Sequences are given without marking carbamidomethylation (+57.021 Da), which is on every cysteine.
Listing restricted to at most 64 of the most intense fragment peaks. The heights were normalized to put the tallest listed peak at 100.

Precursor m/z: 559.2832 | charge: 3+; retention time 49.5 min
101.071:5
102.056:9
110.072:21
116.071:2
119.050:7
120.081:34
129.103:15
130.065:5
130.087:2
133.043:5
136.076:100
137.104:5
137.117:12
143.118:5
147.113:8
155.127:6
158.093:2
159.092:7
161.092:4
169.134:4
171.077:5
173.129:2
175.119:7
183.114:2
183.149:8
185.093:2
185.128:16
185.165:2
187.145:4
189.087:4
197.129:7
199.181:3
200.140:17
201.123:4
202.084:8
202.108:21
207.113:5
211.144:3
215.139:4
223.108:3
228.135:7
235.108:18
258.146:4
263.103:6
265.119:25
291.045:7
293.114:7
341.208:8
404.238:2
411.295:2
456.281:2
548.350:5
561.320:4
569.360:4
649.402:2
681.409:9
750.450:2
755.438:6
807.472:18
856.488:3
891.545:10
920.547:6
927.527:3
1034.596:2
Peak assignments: E immonium at 102.06 | H immonium at 110.07 | F immonium at 120.08 | Y immonium at 136.08 | y1 at 185.13 | int. NL-CO at 200.14 | int. SN at 202.08 | int. FS-CO at 207.11 | int. NL at 228.14 | int. FS at 235.11 | int. DF at 263.10 | a2 at 265.12 | b2 at 293.11 | y7^2 at 404.24 | y3 at 411.30 | y4 at 548.35 | y10^2 at 561.32 | y5 at 649.40 | y6 at 750.45 | y7 at 807.47 | y8 at 920.55 | y9 at 1034.60
Ranked matches: {"YEDFSNLGTTHLLR(+10)": "99%"}
Elemental formula: C68[13C]6H112N16[15N]4O24
Calculated mass: 1674.8241 Da
Share of listed intensity explained: 58%
Bond coverage: 10 of 13
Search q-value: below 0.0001
Order taken from the database: Y1-E2, D3-F4

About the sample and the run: Sample conditions: organism: Homo sapiens; hepatitis C virus; strain: Huh7.5; material: cell lysate streptavidin pull-down; extract: biotinylated proteins, streptavidin enrichment, in-gel trypsin digest. enzyme=trypsin. The peptide ions were fragmented by HCD; the mass spectrometer was Q Exactive.